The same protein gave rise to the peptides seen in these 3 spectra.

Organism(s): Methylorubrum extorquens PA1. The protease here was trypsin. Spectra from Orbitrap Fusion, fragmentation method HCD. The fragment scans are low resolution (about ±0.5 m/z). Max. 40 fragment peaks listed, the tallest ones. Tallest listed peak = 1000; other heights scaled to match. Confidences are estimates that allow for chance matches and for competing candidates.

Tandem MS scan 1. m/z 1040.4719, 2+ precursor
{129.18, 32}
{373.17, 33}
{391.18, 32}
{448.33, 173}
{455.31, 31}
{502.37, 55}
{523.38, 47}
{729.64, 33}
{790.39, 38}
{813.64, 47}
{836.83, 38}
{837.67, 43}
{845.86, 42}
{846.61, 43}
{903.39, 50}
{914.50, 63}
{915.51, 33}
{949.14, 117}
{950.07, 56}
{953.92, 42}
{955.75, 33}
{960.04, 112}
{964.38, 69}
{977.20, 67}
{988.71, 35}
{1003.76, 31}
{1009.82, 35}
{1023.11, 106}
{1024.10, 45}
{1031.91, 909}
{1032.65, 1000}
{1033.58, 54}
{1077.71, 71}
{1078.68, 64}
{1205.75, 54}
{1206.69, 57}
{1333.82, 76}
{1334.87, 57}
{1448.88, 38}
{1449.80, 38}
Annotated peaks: y3 +WSR (448.33), y6 +YSD (813.64), y7 +T (914.50), y8 +Y (1077.71), y9 +Q (1205.75), y10 +K (1333.82), y11 +D (1448.88), y13 2+ +QL (845.86), b3 +QFD (391.18), b8 (1003.76), b3-H2O (373.17), b4-NH3 (502.37), b6-H2O (729.64), parent-H2O 2+ (1031.91), y7 isotope (915.51), y10 isotope (1334.87), y11 isotope (1449.80)
Proposed peptide: QFDQLDKQYTYSDWSR
Estimated confidence: 99%

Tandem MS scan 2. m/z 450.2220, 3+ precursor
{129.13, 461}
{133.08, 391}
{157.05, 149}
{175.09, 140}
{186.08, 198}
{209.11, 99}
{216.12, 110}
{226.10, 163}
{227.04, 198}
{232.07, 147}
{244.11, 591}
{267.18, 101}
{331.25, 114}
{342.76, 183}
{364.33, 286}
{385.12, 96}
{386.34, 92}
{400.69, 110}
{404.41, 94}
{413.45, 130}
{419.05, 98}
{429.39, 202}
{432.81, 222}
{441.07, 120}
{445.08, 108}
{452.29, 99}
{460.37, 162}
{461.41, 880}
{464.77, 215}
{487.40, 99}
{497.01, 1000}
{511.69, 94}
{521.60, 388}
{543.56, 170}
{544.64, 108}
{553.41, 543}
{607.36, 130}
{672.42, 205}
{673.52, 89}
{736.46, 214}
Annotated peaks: y1 +R (175.09), y2 +G (232.07), y3 +V (331.25), y4 +E (460.37), y5 +M[Oxidation] (607.36), y6 +E (736.46), y7 2+ +K (432.81), y8 2+ +G (461.41), y9 2+ +A (497.01), y10 2+ +L (553.41), b2 +DQ (244.11), b2-H2O (226.10), b2-NH3 (227.04), a2 (216.12)
Proposed peptide: DQLAGKEM[Oxidation]EVGR
Estimated confidence: 99%

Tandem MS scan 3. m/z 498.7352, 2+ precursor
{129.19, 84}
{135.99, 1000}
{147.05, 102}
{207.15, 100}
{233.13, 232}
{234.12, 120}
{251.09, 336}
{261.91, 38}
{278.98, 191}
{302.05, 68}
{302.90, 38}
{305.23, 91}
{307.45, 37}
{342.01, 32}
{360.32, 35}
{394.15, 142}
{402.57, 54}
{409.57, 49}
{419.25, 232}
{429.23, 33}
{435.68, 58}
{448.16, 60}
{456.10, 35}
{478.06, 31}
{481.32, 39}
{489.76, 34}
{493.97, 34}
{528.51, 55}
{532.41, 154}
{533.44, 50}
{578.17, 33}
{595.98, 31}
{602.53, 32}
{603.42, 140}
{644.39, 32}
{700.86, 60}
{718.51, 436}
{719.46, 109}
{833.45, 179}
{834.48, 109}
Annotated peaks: y1 +K (147.05), y3 +AS (305.23), y4 +N (419.25), y5 +I (532.41), y6 +A (603.42), y7 +D (718.51), y8 +D (833.45), b2 +YD (278.98), b3 +D (394.15), b5 +AI (578.17), y1-H2O (129.19), a2 (251.09), parent-H2O 2+ (489.76), y5 isotope (533.44), y7 isotope (719.46), y8 isotope (834.48)
Proposed peptide: YDDAINASK
Estimated confidence: 99%

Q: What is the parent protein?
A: Outer membrane protein assembly factor BamD (bamD, A0A2N9AQJ1).

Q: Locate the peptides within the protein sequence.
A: QFDQLDKQYTYSDWSR (70-85), YDDAINASK (101-109), DQLAGKEMEVGR (178-189).

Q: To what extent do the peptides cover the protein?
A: They cover 13% of the protein, 37 of its 291 residues.